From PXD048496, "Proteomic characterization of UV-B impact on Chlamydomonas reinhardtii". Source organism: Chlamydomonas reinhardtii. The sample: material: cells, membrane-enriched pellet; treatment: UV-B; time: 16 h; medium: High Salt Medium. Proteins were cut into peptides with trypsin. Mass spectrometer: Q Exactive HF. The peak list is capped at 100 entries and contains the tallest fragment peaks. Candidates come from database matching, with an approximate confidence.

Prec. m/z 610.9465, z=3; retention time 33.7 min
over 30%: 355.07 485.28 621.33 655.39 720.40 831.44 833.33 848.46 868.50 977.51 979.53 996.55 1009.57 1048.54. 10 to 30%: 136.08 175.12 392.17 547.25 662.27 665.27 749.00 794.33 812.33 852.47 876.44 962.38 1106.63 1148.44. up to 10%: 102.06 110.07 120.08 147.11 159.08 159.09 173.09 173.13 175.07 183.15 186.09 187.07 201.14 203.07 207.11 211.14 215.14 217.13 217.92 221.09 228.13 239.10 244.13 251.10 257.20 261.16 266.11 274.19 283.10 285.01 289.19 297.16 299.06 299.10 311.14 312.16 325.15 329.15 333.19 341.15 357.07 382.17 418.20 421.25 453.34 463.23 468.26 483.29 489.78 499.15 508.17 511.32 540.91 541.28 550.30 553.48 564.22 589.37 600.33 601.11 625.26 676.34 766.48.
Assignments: 175.12 -> y1 +R; 418.20 -> y3 +NE; 547.25 -> y4 +E; 662.27 -> y5 +D; 833.33 -> y7 +GN; 962.38 -> y8 +E; 1148.44 -> y9 +W; 187.07 -> b2 +GE; 159.08 -> a2; 102.06 -> immonium E; 159.09 -> immonium W
Putative peptide: GEQAALIWEGNDENER
Confidence: strong, 90%
PTMs: none
Molecular formula: C76H115N23O30
Calculated monoisotopic mass: 1829.8180 Da
Precursor error: -0.2 ppm
Explained intensity: 12%
From protein: Acetyl-coenzyme A synthetase (CHLRE_07g353450v5, A8JFR9)
Protein's organism: Chlamydomonas reinhardtii
Stretches of unproven order: G1-E2, Q3-I7, G10-N11, N14-E15